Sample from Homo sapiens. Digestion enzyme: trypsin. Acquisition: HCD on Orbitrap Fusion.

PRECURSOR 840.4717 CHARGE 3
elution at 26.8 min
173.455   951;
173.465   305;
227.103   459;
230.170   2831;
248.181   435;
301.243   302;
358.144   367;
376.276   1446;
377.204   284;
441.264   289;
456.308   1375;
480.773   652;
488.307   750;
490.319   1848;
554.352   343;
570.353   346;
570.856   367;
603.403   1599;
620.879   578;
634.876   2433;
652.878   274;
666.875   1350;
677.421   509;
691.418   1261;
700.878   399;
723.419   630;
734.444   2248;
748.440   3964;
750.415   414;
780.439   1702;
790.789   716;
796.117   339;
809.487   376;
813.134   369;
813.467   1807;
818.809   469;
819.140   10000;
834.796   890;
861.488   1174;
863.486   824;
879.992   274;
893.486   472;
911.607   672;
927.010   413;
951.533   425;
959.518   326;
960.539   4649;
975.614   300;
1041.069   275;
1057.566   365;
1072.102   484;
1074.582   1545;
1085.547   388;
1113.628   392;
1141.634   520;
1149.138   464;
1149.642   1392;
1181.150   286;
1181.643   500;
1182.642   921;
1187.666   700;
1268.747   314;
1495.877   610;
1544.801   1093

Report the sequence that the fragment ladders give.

The precursor m/z of 840.4717 at charge 3+ translates to a neutral mass of 2518.393 Da.

Beginning at water plus a proton (19.018), read the y ions from the C-terminus:
y1 376.276: +357.258 = K(+229.16)
y2 490.319: +114.043 = N
y3 603.403: +113.084 = L/I
y4 734.444: +131.041 = M
y5 863.486: +129.042 = E
y6 960.539: +97.053 = P
y7 1074.582: +114.043 = N
y8 1187.666: +113.084 = L/I
y 1544.801: +357.135 = a gap of unknown composition
Delta (MH+ - last y): 974.60 = a gap of unknown composition

Beginning at a proton (1.007), read the b ions from the N-terminus:
b1 377.204: +376.197 = M(+15.99) with the terminal +229.16
b 975.614: +598.410 = a gap of unknown composition

The steps fix (tmt)-M(ox)<gap 598.410><gap 357.135>LNPEMLNK(tmt), where a mass stands for residues that they leave open. Mass does not tell L from I, so L stands for either.

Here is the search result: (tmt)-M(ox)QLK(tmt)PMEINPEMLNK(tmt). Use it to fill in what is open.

598.410 Da is QLK(tmt), whose residues add up to 598.401.
357.135 Da is PME, whose residues add up to 357.136.
Calculated mass 2518.393 Da; observed 2518.393 Da.

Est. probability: 0.99
Ions assigned: tag ion 230.170, int PME 358.144, y1 376.276, b1 377.204, b2-64 441.264, y6^2 480.773, b4^2 488.307, y2 490.319, b3-64 554.352, y3 603.403, b7^2 666.875, b8^2 723.419, y4 734.444, b9^2 780.439, precursor-64^3 819.140, precursor-17^3 834.796, y5 863.486, b11^2 893.486, b4-64 911.607, y12^2 951.533, y6 960.539, b4 975.614, y14^2 1072.102, y7 1074.582, y8 1187.666, b7-64 1268.747, b9-64 1495.877, y11 1544.801